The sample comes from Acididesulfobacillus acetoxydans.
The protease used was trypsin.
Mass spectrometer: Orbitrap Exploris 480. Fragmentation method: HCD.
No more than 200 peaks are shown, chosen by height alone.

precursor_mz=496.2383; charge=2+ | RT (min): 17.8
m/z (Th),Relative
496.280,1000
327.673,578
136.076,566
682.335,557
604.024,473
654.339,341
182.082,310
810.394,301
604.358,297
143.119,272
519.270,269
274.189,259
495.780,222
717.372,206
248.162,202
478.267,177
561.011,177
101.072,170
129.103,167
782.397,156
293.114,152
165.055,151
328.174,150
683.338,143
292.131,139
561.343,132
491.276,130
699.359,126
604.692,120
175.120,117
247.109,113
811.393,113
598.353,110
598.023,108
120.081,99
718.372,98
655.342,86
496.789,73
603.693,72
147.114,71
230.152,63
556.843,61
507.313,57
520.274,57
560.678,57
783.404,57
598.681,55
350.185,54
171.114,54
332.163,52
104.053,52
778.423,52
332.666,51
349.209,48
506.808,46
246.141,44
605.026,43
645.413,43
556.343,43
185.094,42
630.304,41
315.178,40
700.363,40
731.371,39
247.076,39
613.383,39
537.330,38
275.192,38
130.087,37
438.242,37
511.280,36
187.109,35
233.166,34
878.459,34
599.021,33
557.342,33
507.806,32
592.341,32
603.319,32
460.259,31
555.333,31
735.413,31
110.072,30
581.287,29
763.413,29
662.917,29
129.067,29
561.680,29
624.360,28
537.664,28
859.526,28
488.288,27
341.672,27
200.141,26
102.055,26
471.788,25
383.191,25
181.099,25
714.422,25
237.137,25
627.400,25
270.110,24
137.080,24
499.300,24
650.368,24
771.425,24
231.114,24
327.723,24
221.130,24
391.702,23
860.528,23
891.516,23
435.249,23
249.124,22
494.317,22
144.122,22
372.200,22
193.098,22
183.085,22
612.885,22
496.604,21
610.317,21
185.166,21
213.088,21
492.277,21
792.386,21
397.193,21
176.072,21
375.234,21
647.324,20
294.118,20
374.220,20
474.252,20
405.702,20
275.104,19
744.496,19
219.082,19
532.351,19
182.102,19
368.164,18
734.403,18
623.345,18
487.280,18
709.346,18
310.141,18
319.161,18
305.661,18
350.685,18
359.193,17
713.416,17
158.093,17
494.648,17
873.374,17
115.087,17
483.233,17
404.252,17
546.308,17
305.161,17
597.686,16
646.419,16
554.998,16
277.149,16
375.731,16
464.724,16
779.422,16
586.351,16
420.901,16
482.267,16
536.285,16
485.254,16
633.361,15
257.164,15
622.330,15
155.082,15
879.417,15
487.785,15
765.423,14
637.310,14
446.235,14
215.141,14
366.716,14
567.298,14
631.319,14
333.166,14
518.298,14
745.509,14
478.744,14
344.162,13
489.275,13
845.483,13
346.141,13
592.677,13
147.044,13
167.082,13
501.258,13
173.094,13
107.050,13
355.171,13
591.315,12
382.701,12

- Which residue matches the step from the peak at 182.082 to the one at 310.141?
  It works out to 128.059, which fits glutamine (Q) (residue mass 128.059).

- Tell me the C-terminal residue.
  The residue is tyrosine (Y).

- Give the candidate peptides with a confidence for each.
  - TGRGFYQY | strong, 95%

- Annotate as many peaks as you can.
  Imm-Q (101.072) | Imm-F (120.081) | Imm-Y (136.076) | Imm-Y+i (137.080) | y1 (182.082) | y1+i (183.085) | y2-H2O (292.131) | y2-NH3 (293.114) | y2-NH3+i (294.118) | y2 (310.141) | b3 (315.178) | b6^2 (341.672) | b4-NH3 (355.171) | int GFY (368.164) | b4 (372.200) | b7^2 (405.702) | a5 (491.276) | a5+i (492.277) | b5-H2O (501.258) | b5 (519.270) | b5+i (520.274) | a6 (654.339) | a6+i (655.342) | b6 (682.335) | b6+i (683.338) | a7 (782.397) | a7+i (783.404) | b7-H2O (792.386) | b7 (810.394) | b7+i (811.393)

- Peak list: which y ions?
  y1 and y2.